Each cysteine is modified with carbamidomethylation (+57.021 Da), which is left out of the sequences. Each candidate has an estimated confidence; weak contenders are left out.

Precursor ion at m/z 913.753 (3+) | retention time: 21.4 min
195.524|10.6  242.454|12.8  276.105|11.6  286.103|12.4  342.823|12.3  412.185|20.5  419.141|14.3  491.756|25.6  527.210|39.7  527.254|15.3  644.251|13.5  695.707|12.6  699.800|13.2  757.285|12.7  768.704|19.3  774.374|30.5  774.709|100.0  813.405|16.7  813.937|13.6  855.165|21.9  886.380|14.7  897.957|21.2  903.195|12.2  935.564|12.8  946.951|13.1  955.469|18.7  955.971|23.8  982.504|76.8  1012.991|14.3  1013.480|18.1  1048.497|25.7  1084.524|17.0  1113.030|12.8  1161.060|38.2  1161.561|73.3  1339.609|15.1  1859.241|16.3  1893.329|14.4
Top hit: SSEDPGAADDPSKEGSAGVPNKNSHSAK
Match probability: 60%
Could also be: other, 40%
Precursor neutral mass: 2738.237 Da
Identified fragments:
982.50 → y(9)
491.76 → y(9)^2+
897.96 → y(18)^2+
955.47 → y(19)^2+ +D
1012.99 → y(20)^2+ +D
1048.50 → y(21)^2+ +A
1161.06 → y(24)^2+ +PGA
419.14 → b(4)
644.25 → b(7) +PGA
946.95 → y(19)-NH3^2+
286.10 → b(3)-H2O
412.19 → internal-PGAAD
527.21 → internal-PGAADD
955.97 → y(19)^2+ isotope
1161.56 → y(24)^2+ isotope

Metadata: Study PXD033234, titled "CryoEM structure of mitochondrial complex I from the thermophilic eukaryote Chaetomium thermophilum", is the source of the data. Sample source (organism): Thermochaetoides thermophila. Conditions of this sample: material: purified mitochondrial complex I. Enzymatic digestion was performed using trypsin. The instrument in this experiment was Orbitrap Fusion Lumos; ions were fragmented by HCD.